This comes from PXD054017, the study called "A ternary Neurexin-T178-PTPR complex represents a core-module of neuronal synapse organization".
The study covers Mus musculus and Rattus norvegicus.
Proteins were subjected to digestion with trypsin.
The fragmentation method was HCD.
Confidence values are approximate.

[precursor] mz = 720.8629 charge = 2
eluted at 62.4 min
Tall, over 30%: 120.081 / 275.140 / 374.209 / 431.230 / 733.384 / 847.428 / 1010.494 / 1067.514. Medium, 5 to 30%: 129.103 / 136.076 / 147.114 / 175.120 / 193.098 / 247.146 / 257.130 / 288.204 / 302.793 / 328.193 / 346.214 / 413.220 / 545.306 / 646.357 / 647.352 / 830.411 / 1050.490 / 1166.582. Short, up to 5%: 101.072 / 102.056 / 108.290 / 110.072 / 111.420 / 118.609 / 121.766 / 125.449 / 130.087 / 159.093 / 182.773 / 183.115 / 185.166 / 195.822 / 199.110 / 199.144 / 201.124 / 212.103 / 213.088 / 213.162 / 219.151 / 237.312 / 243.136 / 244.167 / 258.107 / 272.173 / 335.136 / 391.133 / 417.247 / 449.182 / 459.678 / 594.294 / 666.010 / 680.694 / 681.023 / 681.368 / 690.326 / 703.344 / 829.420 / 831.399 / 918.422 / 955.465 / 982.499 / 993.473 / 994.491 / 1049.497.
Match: (fo)-VFVGYNSTGAELR - high, 85%
Explained intensity: 79%; Backbone bonds with an ion: 10 of 12; Precursor neutral mass: 1439.711 Da; Residues the ladder does not order: V1-F2, G9-A10
Annotation:
* 120.081 = Imm-F
* 1067.514 = y10+
* 275.140 = b2+
* 847.428 = y8+
* 374.209 = b3+
* 431.230 = b4+
* 1010.494 = y9+
* 733.384 = y7+
* 288.204 = y2+
* 136.076 = Imm-Y
* 175.120 = y1+
* 545.306 = y5+
* 646.357 = y6+
* 1050.490 = y10-NH3+
* 346.214 = a3+
* 257.130 = b2-H2O+
* 413.220 = b4-H2O+
* 247.146 = a2+
* 1166.582 = y11+
* 993.473 = y9-NH3+
* 829.420 = y8-H2O+
* 1049.497 = y10-H2O+
* 417.247 = y3+
* 594.294 = b5+
* 690.326 = b6-H2O+
* 102.056 = Imm-E
* 335.136 = int(GYN)
* 243.136 = int(EL)